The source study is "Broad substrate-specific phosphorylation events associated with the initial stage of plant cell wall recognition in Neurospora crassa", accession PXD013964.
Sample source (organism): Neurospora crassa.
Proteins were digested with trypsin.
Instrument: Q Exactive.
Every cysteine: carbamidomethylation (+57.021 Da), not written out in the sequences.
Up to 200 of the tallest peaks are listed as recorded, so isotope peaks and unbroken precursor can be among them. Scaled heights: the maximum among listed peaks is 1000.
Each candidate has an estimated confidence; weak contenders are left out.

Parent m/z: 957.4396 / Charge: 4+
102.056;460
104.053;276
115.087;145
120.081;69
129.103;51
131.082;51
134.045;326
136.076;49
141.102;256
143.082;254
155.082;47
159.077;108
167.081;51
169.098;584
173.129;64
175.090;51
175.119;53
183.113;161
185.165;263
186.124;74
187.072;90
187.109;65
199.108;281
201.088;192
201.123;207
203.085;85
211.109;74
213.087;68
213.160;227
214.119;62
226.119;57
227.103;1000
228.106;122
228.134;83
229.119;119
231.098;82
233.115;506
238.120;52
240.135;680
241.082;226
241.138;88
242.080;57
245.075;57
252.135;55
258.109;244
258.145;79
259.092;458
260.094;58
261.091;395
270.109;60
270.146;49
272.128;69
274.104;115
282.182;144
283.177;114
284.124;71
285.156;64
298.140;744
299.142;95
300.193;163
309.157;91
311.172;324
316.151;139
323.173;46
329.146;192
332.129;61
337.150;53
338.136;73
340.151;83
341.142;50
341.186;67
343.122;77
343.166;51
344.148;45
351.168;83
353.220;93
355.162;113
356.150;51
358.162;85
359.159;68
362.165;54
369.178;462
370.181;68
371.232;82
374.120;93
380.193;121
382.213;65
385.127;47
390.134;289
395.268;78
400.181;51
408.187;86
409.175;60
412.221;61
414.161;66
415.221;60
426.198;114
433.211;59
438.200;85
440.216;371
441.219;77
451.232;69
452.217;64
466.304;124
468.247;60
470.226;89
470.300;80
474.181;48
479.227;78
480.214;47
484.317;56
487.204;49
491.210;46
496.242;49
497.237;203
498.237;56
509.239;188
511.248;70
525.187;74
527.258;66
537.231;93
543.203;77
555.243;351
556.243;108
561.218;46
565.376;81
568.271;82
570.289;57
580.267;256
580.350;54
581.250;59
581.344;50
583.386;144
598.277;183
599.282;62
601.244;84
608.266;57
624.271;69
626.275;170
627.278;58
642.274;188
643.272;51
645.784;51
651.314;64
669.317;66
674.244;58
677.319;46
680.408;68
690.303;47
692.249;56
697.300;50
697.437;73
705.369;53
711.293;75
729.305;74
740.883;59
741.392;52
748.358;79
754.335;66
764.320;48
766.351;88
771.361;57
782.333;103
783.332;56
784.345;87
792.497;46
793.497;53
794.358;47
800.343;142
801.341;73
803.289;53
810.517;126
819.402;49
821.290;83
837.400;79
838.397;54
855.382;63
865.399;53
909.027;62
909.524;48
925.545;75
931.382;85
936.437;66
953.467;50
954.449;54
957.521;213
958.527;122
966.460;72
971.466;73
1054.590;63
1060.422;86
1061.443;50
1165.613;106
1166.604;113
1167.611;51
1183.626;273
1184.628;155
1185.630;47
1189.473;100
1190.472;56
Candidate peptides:
1. LVSLGLNLDEEPEAAADAPAAAEGTPAAETGDSAMEEVD - 90%
Formula: C159H252N40O67S; Theoretical neutral mass: 3825.7262 Da; Matched intensity: 18%; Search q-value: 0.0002; Protein: Heat shock protein 80 (hsp80, Q1K7L5); Protein positions: 667-705; Protein's organism: Neurospora crassa; Observed mass: 3825.729 Da; Residues whose order the peaks leave open: L1-V2, L4-G5, P12-M35
Ion assignments:
y(2)	233.12
imm E	102.06
y(1)	134.05
imm M	104.05
b(11)	1183.63
a(2)	185.17
b(2)	213.16
b(3)	300.19
b(11) M+1	1184.63
b(6)	583.39
b(3)-H2O	282.18
b(8)	810.52
b(11)-NH3	1166.60
b(11)-H2O	1165.61
b(6)-H2O	565.38
b(5)	470.30
b(4)-H2O	395.27
b(9)	925.55
b(7)	697.44
b(7)-NH3	680.41
b(10)	1054.59
y(3)	362.17
b(8)-NH3	793.50
b(11)-NH3 M+1	1167.61
b(11) M+2	1185.63
y(4)	491.21
b(8)-H2O	792.50
y(3)-H2O	344.15